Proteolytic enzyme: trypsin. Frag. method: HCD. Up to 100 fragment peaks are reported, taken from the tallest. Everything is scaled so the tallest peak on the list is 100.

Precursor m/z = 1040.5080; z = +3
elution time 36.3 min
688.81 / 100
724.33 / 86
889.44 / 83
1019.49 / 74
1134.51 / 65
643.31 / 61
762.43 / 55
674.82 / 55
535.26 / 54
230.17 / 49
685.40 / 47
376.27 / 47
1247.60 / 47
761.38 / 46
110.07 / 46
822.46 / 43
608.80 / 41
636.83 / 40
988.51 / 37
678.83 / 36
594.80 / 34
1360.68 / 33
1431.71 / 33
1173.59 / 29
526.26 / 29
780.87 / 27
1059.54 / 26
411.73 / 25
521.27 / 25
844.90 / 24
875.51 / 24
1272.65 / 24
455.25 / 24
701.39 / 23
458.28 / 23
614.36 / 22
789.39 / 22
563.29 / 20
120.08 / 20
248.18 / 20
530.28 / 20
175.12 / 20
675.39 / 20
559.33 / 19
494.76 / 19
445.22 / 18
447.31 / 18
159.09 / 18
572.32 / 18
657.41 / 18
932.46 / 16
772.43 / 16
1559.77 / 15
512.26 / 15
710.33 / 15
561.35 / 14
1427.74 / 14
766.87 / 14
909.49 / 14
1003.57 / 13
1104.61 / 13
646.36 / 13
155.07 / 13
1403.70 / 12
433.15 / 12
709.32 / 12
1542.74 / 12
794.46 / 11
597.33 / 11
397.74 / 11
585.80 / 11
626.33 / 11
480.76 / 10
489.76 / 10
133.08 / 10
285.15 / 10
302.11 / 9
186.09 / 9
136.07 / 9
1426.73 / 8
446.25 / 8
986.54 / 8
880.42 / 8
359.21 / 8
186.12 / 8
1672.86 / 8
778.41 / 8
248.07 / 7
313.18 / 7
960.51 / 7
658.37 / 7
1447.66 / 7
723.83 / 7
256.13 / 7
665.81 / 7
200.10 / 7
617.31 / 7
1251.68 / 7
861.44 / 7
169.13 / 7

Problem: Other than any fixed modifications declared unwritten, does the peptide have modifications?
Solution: Yes. To report: a TMT 6/10/11-plex tag on the N-terminus, carbamidomethylation on C7, carbamidomethylation on C9 and carbamidomethylation on C18.

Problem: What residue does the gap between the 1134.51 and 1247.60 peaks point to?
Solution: The peaks are 113.09 apart, matching leucine or isoleucine (L/I) with residue mass 113.08.

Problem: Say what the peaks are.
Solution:
175.12 → y1 +R
614.36 → y6
701.39 → y7 +S
772.43 → y8 +A
932.46 → y9 +C(cam)
1019.49 → y10 +S
1134.51 → y11 +D
1247.60 → y12 +I
1360.68 → y13 +L
1431.71 → y14 +A
1559.77 → y15 +Q
1672.86 → y16 +L
458.28 → b2 +(tmt)-LD
572.32 → b3 +N
685.40 → b4 +L
822.46 → b5 +H
411.73 → b5²⁺
909.49 → b6 +S
455.25 → b6²⁺
535.26 → b7²⁺ +C(cam)
608.80 → b8²⁺ +F
688.81 → b9²⁺ +C(cam)
1447.66 → b10 +A
724.33 → b10²⁺
780.87 → b11²⁺ +L
844.90 → b12²⁺ +Q
880.42 → b13²⁺ +A
597.33 → y6-NH3
446.25 → b6-H2O²⁺
526.26 → b7-H2O²⁺
657.41 → a4
794.46 → a5
200.10 → internal QA
248.07 → internal SC(cam)
256.13 → internal ASP
313.18 → internal ALQ
110.07 → H immonium
120.08 → F immonium
230.17 → intact tag

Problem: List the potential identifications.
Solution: (tmt)-LDNLHSC(cam)FC(cam)ALQALIDSC(cam)ASPASLAR - 99%